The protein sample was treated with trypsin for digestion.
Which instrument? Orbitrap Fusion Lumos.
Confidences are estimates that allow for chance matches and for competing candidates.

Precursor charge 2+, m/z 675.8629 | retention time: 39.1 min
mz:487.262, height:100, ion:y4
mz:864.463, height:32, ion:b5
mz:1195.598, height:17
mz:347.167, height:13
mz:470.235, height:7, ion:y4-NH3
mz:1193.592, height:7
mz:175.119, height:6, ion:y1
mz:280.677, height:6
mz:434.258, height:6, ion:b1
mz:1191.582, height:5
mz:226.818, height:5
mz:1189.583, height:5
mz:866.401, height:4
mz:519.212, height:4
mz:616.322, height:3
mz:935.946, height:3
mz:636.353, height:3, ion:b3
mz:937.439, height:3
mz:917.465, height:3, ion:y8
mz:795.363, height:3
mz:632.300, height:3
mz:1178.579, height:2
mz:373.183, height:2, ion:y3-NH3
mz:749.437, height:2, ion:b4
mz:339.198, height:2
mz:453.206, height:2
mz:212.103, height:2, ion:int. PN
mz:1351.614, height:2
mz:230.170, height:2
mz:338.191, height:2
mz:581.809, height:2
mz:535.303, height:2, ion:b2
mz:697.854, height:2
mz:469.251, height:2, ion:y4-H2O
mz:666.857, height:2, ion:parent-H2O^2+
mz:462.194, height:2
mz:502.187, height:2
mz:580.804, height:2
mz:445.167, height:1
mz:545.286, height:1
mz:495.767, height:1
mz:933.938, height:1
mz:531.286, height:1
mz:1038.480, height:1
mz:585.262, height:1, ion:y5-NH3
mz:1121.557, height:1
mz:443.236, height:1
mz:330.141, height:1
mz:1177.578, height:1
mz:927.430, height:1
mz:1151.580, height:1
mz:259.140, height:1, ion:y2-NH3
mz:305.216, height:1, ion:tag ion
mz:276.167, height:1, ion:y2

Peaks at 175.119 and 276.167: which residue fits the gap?
The difference is 101.048, which corresponds to threonine (T), residue mass 101.048.

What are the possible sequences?
(tmtpro)-ETTLDPNTR
Confidence in the match: 99%
Lower-ranked matches: nothing close

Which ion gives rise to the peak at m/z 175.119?
m/z 175.119 is y1: the last residue (R), charge 1+.

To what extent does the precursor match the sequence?
The deviation from the calculated m/z of 675.8629 is +0.1 ppm.

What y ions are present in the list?
y1, y2, y4 and y8.

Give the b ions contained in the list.
b1, b2, b3, b4 and b5.